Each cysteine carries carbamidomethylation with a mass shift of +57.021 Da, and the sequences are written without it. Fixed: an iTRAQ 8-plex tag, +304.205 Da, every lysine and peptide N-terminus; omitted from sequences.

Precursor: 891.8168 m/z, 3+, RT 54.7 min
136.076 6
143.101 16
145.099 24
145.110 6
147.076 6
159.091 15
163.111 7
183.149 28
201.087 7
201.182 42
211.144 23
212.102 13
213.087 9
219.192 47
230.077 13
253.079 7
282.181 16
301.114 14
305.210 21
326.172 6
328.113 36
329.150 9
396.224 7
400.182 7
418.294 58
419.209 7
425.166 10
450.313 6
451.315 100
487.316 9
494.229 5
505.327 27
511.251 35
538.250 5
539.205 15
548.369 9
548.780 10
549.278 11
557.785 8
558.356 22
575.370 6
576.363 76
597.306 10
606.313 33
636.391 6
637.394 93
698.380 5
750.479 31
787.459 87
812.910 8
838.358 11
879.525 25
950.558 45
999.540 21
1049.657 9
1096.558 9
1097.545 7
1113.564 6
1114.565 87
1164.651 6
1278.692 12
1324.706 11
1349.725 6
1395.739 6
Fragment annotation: imm. W 159.09, int(PL-CO) 183.15, int(AE) 201.09, int(PL) 211.14, int(PN) 212.10, int(PD) 213.09, int(ND) 230.08, int(PLA) 282.18, int(AND) 301.11, intact tag 305.21, int(DPL) 326.17, int(PDD) 328.11, int(PLAN) 396.22, int(ANDV) 400.18, b1 418.29, int(PDDP) 425.17, y1 451.32, b2-H2O 487.32, b2 505.33, int(PLAND) 511.25, int(PDDPL) 538.25, int(PNPDD) 539.21, a3 548.37, b3-H2O 558.36, b3 576.36, y2 637.39, y3 750.48, b5 787.46, y4 879.53, y5 950.56, b7 999.54, b8-H2O 1096.56, b8-NH3 1097.55, b8 1114.57, y7 1164.65, y8 1278.69, b10 1324.71, y9 1349.73, b11 1395.74
Peptide call: LSAPNPDDPLANDVAELWK
Reliability: 99%
PTMs: only the fixed ones; Chemical formula: C106[13C]14H189N29[15N]2O37; Explained intensity: 77%; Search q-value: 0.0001; Source protein: UBC core domain-containing protein (C7M84_007144, A0A3R7ML74); Observed mass: 2672.429 Da; Specificity: one end was not made by the enzyme; Order not shown by the fragments: P4-N5, P6-D7, P9-L10, D13-V14

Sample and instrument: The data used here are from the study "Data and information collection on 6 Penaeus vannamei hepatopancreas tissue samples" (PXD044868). Sample species: Penaeus vannamei. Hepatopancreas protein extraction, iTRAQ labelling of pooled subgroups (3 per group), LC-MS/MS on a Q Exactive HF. Experimental condition: material: hepatopancreas; treatment: white spot syndrome virus infection; time: 12 h post infection. The proteins had been digested by trypsin. Analysis was carried out on Q Exactive HF.